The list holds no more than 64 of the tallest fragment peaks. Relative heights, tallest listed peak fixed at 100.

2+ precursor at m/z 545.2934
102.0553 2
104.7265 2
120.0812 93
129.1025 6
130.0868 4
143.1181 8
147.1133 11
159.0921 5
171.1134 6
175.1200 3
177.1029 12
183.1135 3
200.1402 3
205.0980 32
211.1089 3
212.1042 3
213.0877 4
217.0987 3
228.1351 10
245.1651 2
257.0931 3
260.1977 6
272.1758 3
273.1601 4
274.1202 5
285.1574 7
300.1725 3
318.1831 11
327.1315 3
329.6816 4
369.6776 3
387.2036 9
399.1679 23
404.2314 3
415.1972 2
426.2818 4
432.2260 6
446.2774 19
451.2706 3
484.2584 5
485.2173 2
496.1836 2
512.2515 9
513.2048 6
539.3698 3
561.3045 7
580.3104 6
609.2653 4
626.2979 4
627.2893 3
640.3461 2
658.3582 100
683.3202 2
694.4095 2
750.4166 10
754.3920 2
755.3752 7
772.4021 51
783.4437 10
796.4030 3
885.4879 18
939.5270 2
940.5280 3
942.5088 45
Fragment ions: 120.0812 (imm. F), 129.1025 (y1-18), 130.0868 (y1-17), 143.1181 (int. GL-28), 147.1133 (y1), 159.0921 (imm. W), 171.1134 (int. GL), 177.1029 (a2), 200.1402 (int. LN-28), 205.0980 (b2), 212.1042 (int. NP), 213.0877 (int. PD), 228.1351 (int. LN), 260.1977 (y2), 285.1574 (int. GLN), 300.1725 (b3-18), 318.1831 (b3), 327.1315 (int. NPD), 329.6816 (y5^2), 399.1679 (int. PDW), 404.2314 (a4), 415.1972 (b4-17), 432.2260 (b4), 446.2774 (y3), 512.2515 (b5-17), 561.3045 (y4), 626.2979 (b6-18), 640.3461 (y5-18), 658.3582 (y5), 754.3920 (y6-18), 755.3752 (y6-17), 772.4021 (y6), 885.4879 (y7), 942.5088 (y8)
Interpretation: FGLNPDWLK
Confidence: confident
Elemental formula: C53H76N12O13 | Theoretical neutral mass: 1088.5655 Da | Mass error: +6.2 ppm | Explained intensity: 82% | Protein match: DNA-binding protein, putative (DVU_0682, Q72E96) | Position in protein: 85-93 | Protein's organism: Nitratidesulfovibrio vulgaris | Precursor neutral mass: 1088.572 Da | Order taken from the database: none

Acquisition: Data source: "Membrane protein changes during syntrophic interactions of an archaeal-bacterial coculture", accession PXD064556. The study covers Nitratidesulfovibrio vulgaris str. Hildenborough and Methanococcus maripaludis S2. Conditions of this sample: material: whole cells; medium: CCMA medium, anaerobic, 37 °C; time: stationary phase. Enzymatic digestion was performed using trypsin. For these measurements the instrument was Orbitrap Exploris 480 and fragmentation was done by HCD.